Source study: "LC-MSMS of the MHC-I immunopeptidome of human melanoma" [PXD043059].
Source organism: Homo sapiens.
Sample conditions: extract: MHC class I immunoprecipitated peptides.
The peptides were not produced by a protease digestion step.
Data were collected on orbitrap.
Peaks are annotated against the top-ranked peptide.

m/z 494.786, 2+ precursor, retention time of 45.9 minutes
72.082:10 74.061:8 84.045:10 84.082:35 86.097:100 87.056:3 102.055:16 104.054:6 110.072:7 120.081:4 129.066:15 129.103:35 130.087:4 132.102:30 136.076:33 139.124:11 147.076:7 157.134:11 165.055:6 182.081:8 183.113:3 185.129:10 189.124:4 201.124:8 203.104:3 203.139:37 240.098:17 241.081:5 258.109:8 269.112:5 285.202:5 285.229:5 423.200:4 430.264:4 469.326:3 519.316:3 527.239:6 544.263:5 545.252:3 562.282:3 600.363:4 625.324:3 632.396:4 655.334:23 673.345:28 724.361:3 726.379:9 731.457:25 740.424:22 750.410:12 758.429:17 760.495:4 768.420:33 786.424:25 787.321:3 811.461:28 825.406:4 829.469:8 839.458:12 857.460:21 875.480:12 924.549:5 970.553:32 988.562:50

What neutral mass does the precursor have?
987.557 Da, where the mass equals 2 times (m/z − 1.00728).

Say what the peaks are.
84.045: imm. E-H2O, 84.082: imm. K-NH3, 86.097: imm. L/I, 102.055: a1, 104.054: imm. M, 132.102: y1, 185.129: y2-H2O, 203.139: y2, 240.098: b2-H2O, 241.081: b2-NH3, 258.109: b2, 285.202: int. RK, 430.264: y7^2+, 469.326: int. RKIA, 527.239: b4-H2O, 545.252: b4, 655.334: b5-H2O, 673.345: b5, 731.457: y6, 768.420: b6-H2O, 786.424: b6, 829.469: a7, 839.458: b7-H2O, 857.460: b7, 988.562: precursor

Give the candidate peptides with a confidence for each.
#1 EQMRKIAL 0.99

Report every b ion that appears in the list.
b2, b4, b5, b6 and b7.

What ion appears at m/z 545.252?
The ion observed at m/z 545.252 is b4. It represents the first 4 residues (EQMR), charge 1+.

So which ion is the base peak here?
At m/z 86.097: imm. L/I, corresponding to the immonium ion of leucine or isoleucine.